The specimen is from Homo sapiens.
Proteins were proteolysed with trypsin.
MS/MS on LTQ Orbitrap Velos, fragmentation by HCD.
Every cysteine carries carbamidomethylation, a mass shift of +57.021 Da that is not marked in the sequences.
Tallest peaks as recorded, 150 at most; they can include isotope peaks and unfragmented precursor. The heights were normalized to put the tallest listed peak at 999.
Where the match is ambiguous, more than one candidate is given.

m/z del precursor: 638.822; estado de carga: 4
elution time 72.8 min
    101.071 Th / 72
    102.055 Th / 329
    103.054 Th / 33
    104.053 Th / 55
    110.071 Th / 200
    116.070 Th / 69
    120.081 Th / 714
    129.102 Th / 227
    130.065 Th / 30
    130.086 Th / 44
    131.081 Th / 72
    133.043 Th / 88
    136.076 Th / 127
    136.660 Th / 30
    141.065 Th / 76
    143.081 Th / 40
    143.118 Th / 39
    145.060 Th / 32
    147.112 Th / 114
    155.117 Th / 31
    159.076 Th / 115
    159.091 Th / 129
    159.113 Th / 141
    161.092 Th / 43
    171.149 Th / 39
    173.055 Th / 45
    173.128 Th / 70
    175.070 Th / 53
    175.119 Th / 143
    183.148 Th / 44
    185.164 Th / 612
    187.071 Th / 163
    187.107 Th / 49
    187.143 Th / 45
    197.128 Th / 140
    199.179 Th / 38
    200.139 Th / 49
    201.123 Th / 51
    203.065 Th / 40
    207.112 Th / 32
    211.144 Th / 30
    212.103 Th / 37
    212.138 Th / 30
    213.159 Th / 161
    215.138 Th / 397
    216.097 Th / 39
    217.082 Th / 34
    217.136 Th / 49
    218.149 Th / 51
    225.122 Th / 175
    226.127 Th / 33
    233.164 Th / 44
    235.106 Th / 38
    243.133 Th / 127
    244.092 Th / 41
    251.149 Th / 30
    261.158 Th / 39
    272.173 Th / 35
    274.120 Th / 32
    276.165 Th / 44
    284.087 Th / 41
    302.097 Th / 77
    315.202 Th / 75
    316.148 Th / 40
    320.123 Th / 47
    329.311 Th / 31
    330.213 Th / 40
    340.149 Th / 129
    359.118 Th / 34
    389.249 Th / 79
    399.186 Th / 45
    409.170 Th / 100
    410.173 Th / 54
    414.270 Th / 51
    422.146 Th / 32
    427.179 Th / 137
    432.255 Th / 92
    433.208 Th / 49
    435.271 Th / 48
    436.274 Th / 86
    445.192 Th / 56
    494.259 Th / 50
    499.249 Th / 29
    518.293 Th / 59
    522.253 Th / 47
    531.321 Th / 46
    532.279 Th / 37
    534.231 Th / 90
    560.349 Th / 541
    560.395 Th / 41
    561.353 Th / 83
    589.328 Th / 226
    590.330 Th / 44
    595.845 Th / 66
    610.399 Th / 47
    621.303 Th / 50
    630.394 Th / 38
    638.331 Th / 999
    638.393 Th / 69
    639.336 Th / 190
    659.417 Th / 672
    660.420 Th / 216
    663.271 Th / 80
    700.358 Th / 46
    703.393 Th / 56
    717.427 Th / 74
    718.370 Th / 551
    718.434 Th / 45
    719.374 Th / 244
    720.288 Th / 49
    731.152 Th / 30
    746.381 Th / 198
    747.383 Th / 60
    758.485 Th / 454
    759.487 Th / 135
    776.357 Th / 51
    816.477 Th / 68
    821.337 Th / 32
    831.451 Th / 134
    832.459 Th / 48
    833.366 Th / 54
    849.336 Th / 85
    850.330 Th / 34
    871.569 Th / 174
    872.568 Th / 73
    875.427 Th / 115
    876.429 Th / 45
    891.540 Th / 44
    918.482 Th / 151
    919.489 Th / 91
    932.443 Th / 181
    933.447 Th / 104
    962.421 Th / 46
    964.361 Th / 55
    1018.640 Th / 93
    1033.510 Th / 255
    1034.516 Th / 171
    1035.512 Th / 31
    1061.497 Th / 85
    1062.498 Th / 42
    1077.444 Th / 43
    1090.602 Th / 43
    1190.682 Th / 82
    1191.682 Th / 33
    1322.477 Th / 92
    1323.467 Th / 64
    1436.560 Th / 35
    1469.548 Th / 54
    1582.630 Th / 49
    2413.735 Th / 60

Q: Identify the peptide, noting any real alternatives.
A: VIDRFDEGEDGEGDFLVVGSIRK, probability 0.99

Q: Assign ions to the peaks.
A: 102.055 (imm(E)), 120.081 (imm(F)), 129.102 (y1-H2O), 130.086 (y1-NH3), 147.112 (y1), 185.164 (a2), 200.139 (y3-NH3++), 213.159 (b2), 244.092 (int. GEG), 284.087 (int. DEG-H2O), 302.097 (int. DEG), 320.123 (int. GDF), 330.213 (y6++), 359.118 (int. GEDG), 433.208 (int. GDFL), 534.231 (int. DRFD), 560.349 (y5), 561.353 (y5 13C), 595.845 (y11++), 659.417 (y6), 660.420 (y6 13C), 746.381 (b6), 747.383 (b6 13C), 758.485 (y7), 759.487 (y7 13C), 871.569 (y8), 872.568 (y8 13C), 875.427 (b7), 876.429 (b7 13C), 932.443 (b8), 933.447 (b8 13C), 1018.640 (y9), 1190.682 (y11), 1191.682 (y11 13C)